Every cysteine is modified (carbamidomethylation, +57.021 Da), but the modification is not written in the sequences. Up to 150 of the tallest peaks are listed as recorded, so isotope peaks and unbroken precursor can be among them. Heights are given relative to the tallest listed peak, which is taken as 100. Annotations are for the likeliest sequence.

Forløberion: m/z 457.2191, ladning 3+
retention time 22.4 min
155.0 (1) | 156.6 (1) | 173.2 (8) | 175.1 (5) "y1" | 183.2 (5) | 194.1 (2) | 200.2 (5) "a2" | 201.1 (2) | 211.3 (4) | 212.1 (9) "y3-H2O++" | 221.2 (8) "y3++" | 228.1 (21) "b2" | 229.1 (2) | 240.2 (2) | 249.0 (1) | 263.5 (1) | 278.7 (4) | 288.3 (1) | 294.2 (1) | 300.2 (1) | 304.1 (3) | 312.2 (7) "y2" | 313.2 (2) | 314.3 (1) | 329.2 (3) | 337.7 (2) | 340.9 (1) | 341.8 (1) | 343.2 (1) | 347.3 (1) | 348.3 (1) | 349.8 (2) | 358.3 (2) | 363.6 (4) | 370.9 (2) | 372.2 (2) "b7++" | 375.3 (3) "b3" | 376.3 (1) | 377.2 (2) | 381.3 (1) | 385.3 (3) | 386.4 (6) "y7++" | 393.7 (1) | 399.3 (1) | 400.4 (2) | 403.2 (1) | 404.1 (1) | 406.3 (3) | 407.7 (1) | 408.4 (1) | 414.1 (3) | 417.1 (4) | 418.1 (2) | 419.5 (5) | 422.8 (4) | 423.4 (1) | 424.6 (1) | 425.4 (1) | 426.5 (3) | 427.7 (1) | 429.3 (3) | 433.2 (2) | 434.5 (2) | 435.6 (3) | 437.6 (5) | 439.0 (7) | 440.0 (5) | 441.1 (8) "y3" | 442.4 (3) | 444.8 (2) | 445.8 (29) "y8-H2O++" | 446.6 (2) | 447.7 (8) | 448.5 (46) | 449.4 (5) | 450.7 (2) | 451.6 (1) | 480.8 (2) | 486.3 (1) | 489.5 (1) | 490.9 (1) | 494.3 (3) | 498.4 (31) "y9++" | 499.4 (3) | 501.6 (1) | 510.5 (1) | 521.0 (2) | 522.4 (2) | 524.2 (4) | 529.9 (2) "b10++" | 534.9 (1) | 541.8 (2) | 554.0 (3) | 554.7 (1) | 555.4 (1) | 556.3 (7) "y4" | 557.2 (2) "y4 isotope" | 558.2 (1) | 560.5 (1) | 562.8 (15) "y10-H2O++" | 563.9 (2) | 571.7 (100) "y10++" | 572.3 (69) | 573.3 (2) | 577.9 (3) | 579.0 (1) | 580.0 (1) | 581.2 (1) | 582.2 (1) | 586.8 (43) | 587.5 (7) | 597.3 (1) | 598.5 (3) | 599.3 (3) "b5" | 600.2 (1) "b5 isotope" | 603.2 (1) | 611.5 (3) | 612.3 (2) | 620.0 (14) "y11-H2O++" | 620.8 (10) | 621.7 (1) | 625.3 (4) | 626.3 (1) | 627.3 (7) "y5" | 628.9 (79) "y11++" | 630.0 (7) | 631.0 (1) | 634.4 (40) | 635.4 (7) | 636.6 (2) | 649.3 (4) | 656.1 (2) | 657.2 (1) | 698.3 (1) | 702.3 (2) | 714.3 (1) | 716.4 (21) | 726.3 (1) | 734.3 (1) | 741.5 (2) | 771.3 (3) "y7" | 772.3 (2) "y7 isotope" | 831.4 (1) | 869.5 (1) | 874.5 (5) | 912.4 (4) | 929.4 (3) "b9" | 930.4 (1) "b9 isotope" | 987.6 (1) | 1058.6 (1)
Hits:
* LNFSHGSADEHR (firm, 99%)
Modified residues: none; Chemical formula: C57H84N20O20; Share of listed intensity explained: 43%; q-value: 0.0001; Measured neutral mass: 1368.635 Da

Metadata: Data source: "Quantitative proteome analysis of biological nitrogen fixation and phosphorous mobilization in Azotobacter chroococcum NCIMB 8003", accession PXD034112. Sample details: organism: Azotobacter chroococcum; strain: NCIMB 8003; material: cells. Protease: trypsin. The instrument was Orbitrap Fusion, and the fragmentation method was CID. Fragment masses are of low resolution, good to about 0.5 m/z.